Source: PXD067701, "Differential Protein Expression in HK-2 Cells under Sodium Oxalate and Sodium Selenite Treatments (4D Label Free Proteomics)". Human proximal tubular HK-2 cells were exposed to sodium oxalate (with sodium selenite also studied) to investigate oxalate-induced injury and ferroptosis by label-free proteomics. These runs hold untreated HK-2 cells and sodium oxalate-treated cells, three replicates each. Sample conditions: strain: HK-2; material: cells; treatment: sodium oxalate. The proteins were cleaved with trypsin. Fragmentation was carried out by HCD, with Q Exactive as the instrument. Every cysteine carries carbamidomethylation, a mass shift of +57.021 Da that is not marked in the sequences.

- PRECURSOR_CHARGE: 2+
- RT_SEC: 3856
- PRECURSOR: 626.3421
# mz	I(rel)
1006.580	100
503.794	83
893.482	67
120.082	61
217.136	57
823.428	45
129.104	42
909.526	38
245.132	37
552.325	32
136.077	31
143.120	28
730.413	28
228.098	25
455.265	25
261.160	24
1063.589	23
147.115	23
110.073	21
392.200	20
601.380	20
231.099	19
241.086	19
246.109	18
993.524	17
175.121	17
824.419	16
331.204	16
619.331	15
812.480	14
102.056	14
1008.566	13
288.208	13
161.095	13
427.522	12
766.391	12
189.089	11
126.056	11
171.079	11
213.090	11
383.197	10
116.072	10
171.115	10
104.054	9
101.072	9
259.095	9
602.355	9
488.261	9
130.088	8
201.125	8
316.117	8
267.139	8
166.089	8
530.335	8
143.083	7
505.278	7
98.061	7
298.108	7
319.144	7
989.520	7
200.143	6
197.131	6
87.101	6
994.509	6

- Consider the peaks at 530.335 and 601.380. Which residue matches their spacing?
  Between the peaks lies a gap of 71.045, matching alanine (A), for which the residue mass is 71.037.

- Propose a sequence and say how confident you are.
  STGIYEALELR
How sure: 99%
Close rivals: none in contention

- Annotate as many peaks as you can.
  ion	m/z
imm E	102.056
imm Y	136.077
a(2)+	161.095
b(2)-H2O+	171.079
y(1)+	175.121
b(2)+	189.089
b(3)-H2O+	228.098
b(3)+	246.109
y(2)+	288.208
y(8)++	503.794
y(4)+	530.335
y(5)+	601.380
y(6)+	730.413
y(7)+	893.482
y(8)+	1006.580
y(9)+	1063.589

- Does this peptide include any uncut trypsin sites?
  The peptide contains none.

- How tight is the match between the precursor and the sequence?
  A theoretical m/z of 626.3326 puts the error at +15.2 ppm.

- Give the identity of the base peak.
  m/z 1006.580 is labelled y(8)+, which refers to the last 8 residues (IYEALELR), charge 1+.